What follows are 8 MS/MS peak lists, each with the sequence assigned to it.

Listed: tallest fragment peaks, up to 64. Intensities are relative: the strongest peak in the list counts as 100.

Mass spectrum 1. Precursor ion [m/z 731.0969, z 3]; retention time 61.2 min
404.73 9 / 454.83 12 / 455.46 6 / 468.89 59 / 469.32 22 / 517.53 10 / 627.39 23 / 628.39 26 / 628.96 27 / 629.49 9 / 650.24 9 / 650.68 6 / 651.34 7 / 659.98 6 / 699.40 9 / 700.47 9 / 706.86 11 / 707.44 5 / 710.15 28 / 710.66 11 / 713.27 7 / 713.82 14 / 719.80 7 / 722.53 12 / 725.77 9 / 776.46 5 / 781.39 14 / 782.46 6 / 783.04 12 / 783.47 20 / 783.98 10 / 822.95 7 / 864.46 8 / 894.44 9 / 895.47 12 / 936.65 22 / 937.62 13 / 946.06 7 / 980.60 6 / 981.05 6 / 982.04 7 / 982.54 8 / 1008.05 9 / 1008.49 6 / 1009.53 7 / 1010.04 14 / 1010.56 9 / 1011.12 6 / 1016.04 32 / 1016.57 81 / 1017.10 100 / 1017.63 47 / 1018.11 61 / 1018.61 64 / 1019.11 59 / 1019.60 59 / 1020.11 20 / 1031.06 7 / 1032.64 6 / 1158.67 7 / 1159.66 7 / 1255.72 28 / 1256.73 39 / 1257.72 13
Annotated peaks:
y5	627.39
y10	1158.67
y11 +P	1255.72
y11^2	628.39
b2^2 +(tmtpro)-AK(tmtpro)	404.73
b3 +Q	936.65
b3^2	468.89
b4^2 +P	517.53
b7^2 +PST	659.98
b9^2 +FV	783.47
b11^2 +PQ	895.47
b4-NH3	1016.57
b3 M+1	937.62
Sequence: (tmtpro)-AK(tmtpro)QPPSTFVPQINR (prob. 95%)

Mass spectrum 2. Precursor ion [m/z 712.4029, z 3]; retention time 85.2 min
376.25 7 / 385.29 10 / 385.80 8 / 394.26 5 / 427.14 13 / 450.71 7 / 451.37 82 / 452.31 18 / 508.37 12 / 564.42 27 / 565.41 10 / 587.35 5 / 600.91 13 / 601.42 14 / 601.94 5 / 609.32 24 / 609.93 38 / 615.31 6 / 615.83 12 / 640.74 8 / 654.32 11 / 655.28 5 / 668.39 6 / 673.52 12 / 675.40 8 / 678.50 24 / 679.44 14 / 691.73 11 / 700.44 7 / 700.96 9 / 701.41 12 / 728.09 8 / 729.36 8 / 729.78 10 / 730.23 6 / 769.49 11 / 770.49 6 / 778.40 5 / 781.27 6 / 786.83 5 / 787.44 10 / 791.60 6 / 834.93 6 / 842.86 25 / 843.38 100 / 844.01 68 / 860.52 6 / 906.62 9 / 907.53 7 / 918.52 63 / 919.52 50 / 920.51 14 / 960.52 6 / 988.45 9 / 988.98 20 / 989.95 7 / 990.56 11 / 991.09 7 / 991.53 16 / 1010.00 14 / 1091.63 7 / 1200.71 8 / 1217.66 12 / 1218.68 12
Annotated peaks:
y1 +K(tmtpro)	451.37
y2 +L	564.42
y3 +N	678.50
y4 +L	791.60
y5 +D	906.62
y8 +PDV	1217.66
y8^2	609.32
b1 +(tmtpro)-A	376.25
b3 +PN	587.35
b4 +I	700.44
b5 +S	787.44
b6 +M	918.52
b7^2 +P	508.37
b9^2 +DV	615.83
b11^2 +DL	729.78
b13^2 +NL	843.38
y8-NH3	1200.71
b5-H2O	769.49
y1 M+1	452.31
y2 M+1	565.41
y3 M+1	679.44
Sequence: (tmtpro)-APNISMPDVDLNLK(tmtpro) (prob. 99%)

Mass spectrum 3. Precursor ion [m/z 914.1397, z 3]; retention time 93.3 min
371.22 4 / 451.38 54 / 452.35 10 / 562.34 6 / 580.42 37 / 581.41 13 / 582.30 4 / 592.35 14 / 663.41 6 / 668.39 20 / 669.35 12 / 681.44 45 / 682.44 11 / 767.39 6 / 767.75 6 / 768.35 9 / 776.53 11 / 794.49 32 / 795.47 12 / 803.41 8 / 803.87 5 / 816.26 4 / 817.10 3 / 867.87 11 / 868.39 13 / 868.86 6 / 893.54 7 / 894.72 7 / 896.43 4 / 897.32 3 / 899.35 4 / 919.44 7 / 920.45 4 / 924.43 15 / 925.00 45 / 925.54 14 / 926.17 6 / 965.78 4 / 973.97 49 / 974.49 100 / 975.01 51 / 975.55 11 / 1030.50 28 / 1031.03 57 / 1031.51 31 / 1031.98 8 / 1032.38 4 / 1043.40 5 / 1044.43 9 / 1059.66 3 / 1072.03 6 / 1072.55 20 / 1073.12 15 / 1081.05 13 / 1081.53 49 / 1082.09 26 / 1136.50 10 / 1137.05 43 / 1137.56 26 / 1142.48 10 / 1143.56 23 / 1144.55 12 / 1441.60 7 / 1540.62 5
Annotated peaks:
y1 +K(tmtpro)	451.38
y2 +E	580.42
y3 +T	681.44
y4 +L	794.49
y5 +V	893.54
y9^2	668.39
b3 +(tmtpro)-SEA	592.35
b6 +PET	919.44
b12^2	803.41
b13^2 +E	868.39
b14^2 +L	924.43
b15^2 +V	973.97
b16^2 +L	1030.50
b17^2 +T	1081.53
y2-H2O	562.34
y3-H2O	663.41
y4-H2O	776.53
b17-H2O^2	1072.03
b18-H2O^2	1136.50
y1 M+1	452.35
y2 M+1	581.41
y3 M+1	682.44
y4 M+1	795.47
b6 M+1	920.45
Sequence: (tmtpro)-SEAPETPMEEEAELVLTEK(tmtpro) (prob. 90%)

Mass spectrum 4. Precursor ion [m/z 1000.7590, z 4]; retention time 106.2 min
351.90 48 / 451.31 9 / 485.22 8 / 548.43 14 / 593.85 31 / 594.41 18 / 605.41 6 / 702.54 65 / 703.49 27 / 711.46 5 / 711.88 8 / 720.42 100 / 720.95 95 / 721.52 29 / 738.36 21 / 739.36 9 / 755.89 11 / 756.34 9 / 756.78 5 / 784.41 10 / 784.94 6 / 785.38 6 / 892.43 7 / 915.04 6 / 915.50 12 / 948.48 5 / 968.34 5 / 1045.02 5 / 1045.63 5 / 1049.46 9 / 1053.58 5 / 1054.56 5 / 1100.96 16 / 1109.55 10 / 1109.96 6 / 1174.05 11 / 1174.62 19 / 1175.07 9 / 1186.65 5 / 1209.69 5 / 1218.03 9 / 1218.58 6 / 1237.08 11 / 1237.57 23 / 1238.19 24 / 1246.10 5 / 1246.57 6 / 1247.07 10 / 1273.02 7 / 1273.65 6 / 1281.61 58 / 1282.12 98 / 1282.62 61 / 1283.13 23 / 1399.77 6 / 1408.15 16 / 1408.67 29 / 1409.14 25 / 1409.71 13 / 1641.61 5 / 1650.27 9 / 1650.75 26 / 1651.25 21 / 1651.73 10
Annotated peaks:
y1 +K(tmtpro)	451.31
y2 +P	548.43
y3 +G	605.41
y4 +P	702.54
y4^2	351.90
b12	1053.58
b16^2	915.04
b18^2 +ME	1045.02
b19^2 +E	1109.55
b20^2 +E	1174.05
b21^2 +S	1218.03
b22^2 +G	1246.10
b23^2 +A	1282.12
b26^2 +PGV	1408.67
b7-H2O	594.41
b22-H2O^2	1237.08
a9 or y15^2	784.41
b32^2 or y28-H2O^2	1650.27
y4 M+1	703.49
Sequence: (ac)-AAGVEAAAEVAATEIK(tmtpro)MEEESGAPGVPSGNGAPGPK(tmtpro) (prob. 90%)

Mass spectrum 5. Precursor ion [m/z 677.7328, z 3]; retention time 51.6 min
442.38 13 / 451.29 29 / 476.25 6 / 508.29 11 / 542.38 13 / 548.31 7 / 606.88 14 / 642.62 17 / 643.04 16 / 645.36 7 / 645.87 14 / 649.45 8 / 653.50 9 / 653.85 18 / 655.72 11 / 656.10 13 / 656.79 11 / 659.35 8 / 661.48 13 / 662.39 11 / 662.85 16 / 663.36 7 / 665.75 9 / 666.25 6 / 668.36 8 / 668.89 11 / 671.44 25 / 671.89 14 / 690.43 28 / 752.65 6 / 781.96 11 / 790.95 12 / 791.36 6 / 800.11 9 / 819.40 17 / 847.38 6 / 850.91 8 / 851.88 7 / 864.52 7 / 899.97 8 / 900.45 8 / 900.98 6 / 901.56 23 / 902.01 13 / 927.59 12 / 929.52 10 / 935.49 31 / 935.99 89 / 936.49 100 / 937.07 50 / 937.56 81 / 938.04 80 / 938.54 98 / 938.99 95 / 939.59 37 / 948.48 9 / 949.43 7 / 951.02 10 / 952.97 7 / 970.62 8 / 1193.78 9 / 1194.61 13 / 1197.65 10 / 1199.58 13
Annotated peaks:
y1 +K(tmtpro)	451.29
y3 +SK(tmtpro)	970.62
y4^2 +L	542.38
y5^2 +E	606.88
y6^2 +E	671.44
b2 +(tmtpro)-GN	476.25
b4 +VD	690.43
b5 +E	819.40
b6 +E	948.48
b9^2 +LSK(tmtpro)	790.95
b9-H2O^2	781.96
Sequence: (tmtpro)-GNVDEELSK(tmtpro)K(tmtpro) (prob. 90%)

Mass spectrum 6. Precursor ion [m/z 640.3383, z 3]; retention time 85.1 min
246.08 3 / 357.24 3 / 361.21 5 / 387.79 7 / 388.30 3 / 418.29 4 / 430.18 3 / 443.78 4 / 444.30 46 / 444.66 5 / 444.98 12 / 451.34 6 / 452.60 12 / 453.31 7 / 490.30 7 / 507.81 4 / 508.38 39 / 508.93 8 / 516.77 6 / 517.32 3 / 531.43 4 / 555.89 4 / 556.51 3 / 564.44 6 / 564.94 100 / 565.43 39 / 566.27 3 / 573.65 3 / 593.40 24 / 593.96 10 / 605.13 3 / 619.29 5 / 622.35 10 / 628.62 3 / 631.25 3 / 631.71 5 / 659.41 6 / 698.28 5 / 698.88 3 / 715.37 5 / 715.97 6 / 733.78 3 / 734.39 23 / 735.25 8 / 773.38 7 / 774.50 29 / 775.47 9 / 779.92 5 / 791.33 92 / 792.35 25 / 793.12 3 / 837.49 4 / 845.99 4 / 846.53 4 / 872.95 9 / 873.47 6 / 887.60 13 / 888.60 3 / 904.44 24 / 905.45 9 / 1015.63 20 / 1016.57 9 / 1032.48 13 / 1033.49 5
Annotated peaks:
y3 +DAR	361.21
y4 +E	490.30
y5 +E	619.29
y6 +D	734.39
y7 +G	791.33
y8 +L	904.44
y8^2	452.60
y9 +Q	1032.48
y9^2	516.77
b1 +(tmtpro)-L	418.29
b2 +L	531.43
b3 +Q	659.41
b4 +D	774.50
b5 +L	887.60
b6 +Q	1015.63
b7^2 +L	564.94
b8^2 +G	593.40
b11^2 +DEE	779.92
b12^2 +D	837.49
b13^2 +A	872.95
y7-H2O	773.38
b6^2 or y9-NH3^2	508.38
y6 M+1	735.25
b4 M+1	775.47
y7 M+1	792.35
b5 M+1	888.60
y8 M+1	905.45
b6 M+1	1016.57
y9 M+1	1033.49
Sequence: (tmtpro)-LLQDLQLGDEEDAR (prob. 99%)

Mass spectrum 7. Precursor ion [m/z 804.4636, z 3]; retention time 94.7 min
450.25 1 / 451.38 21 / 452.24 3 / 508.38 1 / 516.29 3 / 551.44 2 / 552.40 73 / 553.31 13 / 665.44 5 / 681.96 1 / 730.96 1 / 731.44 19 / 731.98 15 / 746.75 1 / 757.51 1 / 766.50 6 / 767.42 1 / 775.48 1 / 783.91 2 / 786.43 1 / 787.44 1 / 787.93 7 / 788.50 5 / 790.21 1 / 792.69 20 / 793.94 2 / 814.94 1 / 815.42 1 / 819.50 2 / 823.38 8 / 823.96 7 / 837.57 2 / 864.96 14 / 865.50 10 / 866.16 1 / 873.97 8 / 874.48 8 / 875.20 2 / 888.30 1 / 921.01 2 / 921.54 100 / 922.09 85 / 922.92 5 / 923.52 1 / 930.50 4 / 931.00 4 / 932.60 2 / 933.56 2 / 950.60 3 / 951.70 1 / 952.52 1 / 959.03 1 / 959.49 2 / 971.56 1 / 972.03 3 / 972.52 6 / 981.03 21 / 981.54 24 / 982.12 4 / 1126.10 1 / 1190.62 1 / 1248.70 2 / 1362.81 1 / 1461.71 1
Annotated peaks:
y1 +K(tmtpro)	451.38
y2 +T	552.40
y3 +I	665.44
y4 +T	766.50
y5 +A	837.57
y6 +L	950.60
b10	1248.70
b12^2 +NV	731.44
b13^2 +L	787.93
b14^2 +A	823.38
b15^2 +T	873.97
b16^2 +I	931.00
b17^2 +T	981.03
y5-H2O	819.50
y6-H2O	932.60
b15-H2O^2	864.96
b16-H2O^2	921.54
b17-H2O^2	972.03
y1 M+1	452.24
y2 M+1	553.31
y4 M+1	767.42
y6-H2O M+1	933.56
y6 M+1	951.70
Sequence: (tmtpro)-ISVMGGEQAANVLATITK(tmtpro) (prob. 99%)

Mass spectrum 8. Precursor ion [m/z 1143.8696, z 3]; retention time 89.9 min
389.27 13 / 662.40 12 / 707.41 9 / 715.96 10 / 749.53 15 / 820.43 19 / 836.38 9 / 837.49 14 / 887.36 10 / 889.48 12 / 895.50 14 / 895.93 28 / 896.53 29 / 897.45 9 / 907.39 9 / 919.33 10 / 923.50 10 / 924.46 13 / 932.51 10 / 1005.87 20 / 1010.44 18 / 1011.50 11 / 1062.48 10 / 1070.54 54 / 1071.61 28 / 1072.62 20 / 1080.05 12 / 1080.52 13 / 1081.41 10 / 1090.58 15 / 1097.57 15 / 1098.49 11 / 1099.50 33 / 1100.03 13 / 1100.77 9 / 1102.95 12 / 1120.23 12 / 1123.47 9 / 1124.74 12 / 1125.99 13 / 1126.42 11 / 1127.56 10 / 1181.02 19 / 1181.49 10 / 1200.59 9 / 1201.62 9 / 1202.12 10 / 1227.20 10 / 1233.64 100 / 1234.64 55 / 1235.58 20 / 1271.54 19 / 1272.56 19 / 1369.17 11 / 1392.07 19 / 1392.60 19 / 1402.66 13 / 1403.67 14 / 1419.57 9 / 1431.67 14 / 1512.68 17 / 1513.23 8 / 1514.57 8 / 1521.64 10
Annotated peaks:
y3 +LTR	389.27
y5 +SW	662.40
y7 +SS	836.38
y8 +S	923.50
y9 +S	1010.44
y10 +S	1097.57
y12 +SS	1271.54
y13 +M	1402.66
b4	707.41
b5 +L	820.43
b6 +S	907.39
b7 +Y	1070.54
b8 +Y	1233.64
b10 +PT	1431.67
b17^2	1080.05
b18^2 +S	1123.47
b26^2	1521.64
b6-H2O	889.48
b20-H2O^2	1201.62
a10	1403.67
y9 M+1	1011.50
b7 M+1	1071.61
y10 M+1	1098.49
b8 M+1	1234.64
y12 M+1	1272.56
Sequence: (tmtpro)-SSLDLSYYPTSSSTSFMSSSSSSSSWLTR (prob. 99%)

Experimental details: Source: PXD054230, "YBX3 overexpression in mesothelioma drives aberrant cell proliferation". Species of origin: Homo sapiens. Recorded for this sample: material: cultured cells; mixed conditions: mesothelioma patient-derived cell lines 7T, 8T, 13T and healthy primary control cells. Digestion enzyme: trypsin. Acquisition: CID on Orbitrap Fusion Lumos. Low-resolution MS/MS; allow 0.5 m/z on fragment masses.